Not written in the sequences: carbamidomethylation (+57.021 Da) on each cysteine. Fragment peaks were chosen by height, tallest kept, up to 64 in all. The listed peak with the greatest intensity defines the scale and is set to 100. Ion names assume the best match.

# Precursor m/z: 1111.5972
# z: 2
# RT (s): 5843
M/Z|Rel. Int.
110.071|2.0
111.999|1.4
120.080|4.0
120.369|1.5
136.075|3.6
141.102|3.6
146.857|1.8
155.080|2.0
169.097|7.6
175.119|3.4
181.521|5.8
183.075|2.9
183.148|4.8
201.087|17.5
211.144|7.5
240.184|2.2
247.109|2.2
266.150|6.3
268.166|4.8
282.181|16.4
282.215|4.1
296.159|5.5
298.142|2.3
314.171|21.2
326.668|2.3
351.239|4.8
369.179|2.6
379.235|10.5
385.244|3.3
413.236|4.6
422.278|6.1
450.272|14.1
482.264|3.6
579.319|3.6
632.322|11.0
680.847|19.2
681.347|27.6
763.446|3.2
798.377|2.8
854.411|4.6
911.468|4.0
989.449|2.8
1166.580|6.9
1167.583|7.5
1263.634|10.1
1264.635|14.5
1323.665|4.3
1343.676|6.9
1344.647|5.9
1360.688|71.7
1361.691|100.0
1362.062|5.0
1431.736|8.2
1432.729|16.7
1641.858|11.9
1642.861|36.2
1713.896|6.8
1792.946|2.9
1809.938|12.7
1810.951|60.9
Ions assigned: y1 +R (175.119), y8 (798.377), y9 +L (911.468), y12 +PSA (1166.580), y13 +P (1263.634), y13^2+ (632.322), y14 +P (1360.688), y14^2+ (680.847), y15 +A (1431.736), y17 +PL (1641.858), y19 +PA (1809.938), b2 +EA (201.087), b3 +L (314.171), b4 +V (413.236), y14-NH3 (1343.676), y19-NH3 (1792.946), b2-H2O (183.075), b3-H2O (296.159), a4 (385.244), internal PAP (266.150), internal VPA (268.166), internal APL (282.181), internal PAPL (379.235), internal PAPLA (450.272), immonium F (120.080), y14^2+ iso1 (681.347), y12 iso1 (1167.583), y13 iso1 (1264.635), y14 iso1 (1361.691)
Plausible peptides:
#1 EALVPAPLAPPPSALSAFSSSGR	0.99
Molecular formula: C100H160N26O31
Calculated monoisotopic mass: 2221.1743 Da
Explained intensity: 66%
Backbone bonds with an ion: 11 of 22
Protein: Small-subunit processome Utp12 domain-containing protein (TGME49_203370, S8F2W4)
Residues: 11-33
Species: Toxoplasma gondii
Residues whose order the peaks leave open: E1-A2, P5-A6, P7-L8, P12-A14, S16-G22

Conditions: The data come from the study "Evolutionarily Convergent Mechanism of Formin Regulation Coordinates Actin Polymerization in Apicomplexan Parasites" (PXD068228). Biological source: Toxoplasma gondii ME49. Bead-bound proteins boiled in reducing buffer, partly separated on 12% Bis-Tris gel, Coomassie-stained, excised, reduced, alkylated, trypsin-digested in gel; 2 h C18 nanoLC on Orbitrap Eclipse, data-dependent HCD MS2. Proteins were cut into peptides with trypsin. Acquisition was done on Orbitrap Eclipse.